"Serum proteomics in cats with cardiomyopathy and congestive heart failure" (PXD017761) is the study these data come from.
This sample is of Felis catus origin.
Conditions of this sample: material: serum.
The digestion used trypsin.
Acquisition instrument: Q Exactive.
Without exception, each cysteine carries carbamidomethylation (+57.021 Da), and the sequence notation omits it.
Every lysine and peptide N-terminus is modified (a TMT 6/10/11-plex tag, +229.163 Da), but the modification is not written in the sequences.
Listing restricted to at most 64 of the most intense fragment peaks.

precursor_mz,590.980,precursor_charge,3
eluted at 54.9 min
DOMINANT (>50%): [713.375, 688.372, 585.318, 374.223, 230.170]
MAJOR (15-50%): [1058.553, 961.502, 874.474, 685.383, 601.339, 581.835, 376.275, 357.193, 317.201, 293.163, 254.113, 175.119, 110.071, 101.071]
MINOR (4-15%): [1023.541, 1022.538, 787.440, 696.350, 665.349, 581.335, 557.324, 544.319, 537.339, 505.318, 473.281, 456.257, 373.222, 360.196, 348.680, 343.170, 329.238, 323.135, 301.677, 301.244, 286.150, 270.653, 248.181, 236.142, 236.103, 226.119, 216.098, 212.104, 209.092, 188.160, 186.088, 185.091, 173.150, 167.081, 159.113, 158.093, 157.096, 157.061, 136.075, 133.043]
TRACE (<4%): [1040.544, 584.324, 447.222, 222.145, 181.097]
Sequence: SGPNQPSSVSGALGQR
Conf.: very strong
Mods: only the fixed ones
Calculated mass: 1769.9223 Da
Matched intensity: 66%
Cleavages seen: 13 of 15
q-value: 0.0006
Neutral mass: 1769.918 Da
Residues whose order the peaks leave open: P3-N4, G14-Q15
Annotation: 101.071 imm(Q), 157.096 internal PS-CO, 158.093 y1-NH3, 167.081 internal PS-H2O, 175.119 y1, 185.091 internal PS, 186.088 internal GQ, 212.104 internal PN, 216.098 internal SGA, 226.119 internal QP, 230.170 intact tag, 286.150 y2-NH3, 317.201 b1, 343.170 y3-NH3, 360.196 y3, 374.223 b2, 456.257 y4-NH3, 473.281 y4, 544.319 y5, 557.324 a4, 585.318 b4, 601.339 y6, 685.383 a5, 688.372 y7, 696.350 b5-NH3, 713.375 b5, 787.440 y8, 874.474 y9, 961.502 y10, 1040.544 y11-H2O, 1058.553 y11